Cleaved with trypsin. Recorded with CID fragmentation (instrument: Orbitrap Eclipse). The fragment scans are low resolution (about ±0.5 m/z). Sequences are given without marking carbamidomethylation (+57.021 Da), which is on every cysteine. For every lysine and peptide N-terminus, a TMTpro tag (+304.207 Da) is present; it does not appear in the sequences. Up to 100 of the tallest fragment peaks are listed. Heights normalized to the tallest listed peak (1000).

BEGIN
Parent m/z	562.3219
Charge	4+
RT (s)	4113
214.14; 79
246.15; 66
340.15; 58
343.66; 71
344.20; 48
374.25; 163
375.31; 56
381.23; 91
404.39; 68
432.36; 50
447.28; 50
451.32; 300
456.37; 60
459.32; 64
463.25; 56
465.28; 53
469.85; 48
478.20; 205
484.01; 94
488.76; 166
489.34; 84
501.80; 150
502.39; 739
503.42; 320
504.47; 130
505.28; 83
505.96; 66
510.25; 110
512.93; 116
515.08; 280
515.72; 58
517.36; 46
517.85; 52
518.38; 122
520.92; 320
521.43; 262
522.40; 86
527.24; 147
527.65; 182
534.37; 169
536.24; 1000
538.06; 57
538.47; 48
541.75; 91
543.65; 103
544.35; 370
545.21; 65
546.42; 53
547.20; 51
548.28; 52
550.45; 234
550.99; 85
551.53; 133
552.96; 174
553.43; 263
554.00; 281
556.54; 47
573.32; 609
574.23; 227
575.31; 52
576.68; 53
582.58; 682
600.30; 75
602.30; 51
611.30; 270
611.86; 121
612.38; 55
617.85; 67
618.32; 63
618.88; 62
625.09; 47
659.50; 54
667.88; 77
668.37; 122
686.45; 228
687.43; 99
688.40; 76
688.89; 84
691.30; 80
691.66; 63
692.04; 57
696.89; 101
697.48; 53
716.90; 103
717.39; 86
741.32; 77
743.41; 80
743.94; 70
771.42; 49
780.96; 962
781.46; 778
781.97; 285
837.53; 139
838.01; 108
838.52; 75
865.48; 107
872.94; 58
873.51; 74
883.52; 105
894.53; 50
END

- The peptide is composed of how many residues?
  A total of 19 residues.

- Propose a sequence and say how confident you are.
  1. AVALPHINTPGGQLAQQAR (confidence 0.99)

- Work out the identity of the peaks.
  {"780.96": "b13^2+", "502.39": "y4", "573.32": "y5", "503.42": "y4 iso1", "686.45": "y6", "574.23": "y5 iso1", "374.25": "y3", "837.53": "b14^2+", "668.37": "y6-H2O or y13-H2O^2+", "518.38": "a3", "611.86": "b9^2+ or y12-H2O^2+", "716.90": "b12^2+", "687.43": "y6 iso1", "246.15": "y2", "375.31": "y3 iso1", "659.50": "b4"}

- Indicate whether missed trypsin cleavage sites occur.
  Missed cleavages: none.